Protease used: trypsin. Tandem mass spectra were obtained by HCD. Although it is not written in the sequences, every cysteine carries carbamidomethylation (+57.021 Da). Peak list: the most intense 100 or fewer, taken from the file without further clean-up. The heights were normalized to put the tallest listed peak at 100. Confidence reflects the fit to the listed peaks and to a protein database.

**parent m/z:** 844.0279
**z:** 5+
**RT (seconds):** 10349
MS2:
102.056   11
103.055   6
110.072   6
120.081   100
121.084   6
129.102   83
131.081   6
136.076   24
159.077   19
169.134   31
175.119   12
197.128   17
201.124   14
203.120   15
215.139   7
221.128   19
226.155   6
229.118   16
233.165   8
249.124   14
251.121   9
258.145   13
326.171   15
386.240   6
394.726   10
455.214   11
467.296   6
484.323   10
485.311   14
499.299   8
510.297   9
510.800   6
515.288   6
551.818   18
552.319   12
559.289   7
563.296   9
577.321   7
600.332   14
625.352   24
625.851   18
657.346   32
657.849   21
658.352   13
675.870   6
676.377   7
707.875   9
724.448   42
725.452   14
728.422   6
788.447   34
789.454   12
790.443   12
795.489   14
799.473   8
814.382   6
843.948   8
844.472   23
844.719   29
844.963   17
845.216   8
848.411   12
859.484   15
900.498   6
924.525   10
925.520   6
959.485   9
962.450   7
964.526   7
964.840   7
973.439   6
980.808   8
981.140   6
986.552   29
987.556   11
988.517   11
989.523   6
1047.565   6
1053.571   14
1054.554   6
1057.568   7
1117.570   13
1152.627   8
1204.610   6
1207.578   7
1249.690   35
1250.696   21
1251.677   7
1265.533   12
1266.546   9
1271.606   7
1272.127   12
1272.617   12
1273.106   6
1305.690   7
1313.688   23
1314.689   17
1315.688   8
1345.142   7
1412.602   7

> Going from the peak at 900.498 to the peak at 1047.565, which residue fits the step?
The distance between the peaks is 147.067, which fits the residue mass of phenylalanine (F), 147.068.

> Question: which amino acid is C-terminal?
Residue: arginine (R).

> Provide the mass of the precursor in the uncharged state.
Neutral mass = 5 × (m/z − 1.00728) = 4215.103 Da.

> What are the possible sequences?
TGVKVDKATFMVGSYGPRPEEYEFLTPVEEAPKGM(+15.99)LAR (prob. 99%)

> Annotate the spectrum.
120.081: Imm-F
724.448: y7-CH4SO
1249.690: y12-CH4SO
788.447: y7
657.346: y12++
136.076: Imm-Y
625.352: y12-CH4SO++
1313.688: y12
657.849: y12++ 13C
1250.696: y12-CH4SO 13C
159.077: b2
625.851: y12-CH4SO++ 13C
1314.689: y12 13C
326.171: internal PVE
859.484: y8
725.452: y7-CH4SO 13C
600.332: b6
1053.571: y10-CH4SO
485.311: b5
795.489: y8-CH4SO
1117.570: y10
258.145: b3
658.352: y12++ 13C2
175.119: y1
789.454: y7 13C
988.517: y9
455.214: internal PVEE
102.056: Imm-E
924.525: y9-CH4SO
394.726: y7++
563.296: y5
707.875: y13++
799.473: b8
1315.688: y12 13C2
499.299: y5-CH4SO
559.289: y10++
1345.142: b24++
676.377: y13-CH4SO++ 13C
1271.606: b23++
900.498: b9
131.081: a2
467.296: b5-H2O
989.523: y9 13C
515.288: b10-H2O++
675.870: y13-CH4SO++
728.422: b7
925.520: y9-CH4SO 13C
121.084: Imm-F 13C
386.240: b4
1047.565: b10

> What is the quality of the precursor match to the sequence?
Using the theoretical m/z of 844.0277, one obtains an error of +0.3 ppm.

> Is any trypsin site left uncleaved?
Total missed: 3 (after K4, K7 and K33).

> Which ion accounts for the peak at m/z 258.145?
m/z 258.145 is assigned as b3, that is, the first 3 residues (TGV), charge 1+.

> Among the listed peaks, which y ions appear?
y1, y5, y7, y8, y9, y10, y12 and y13.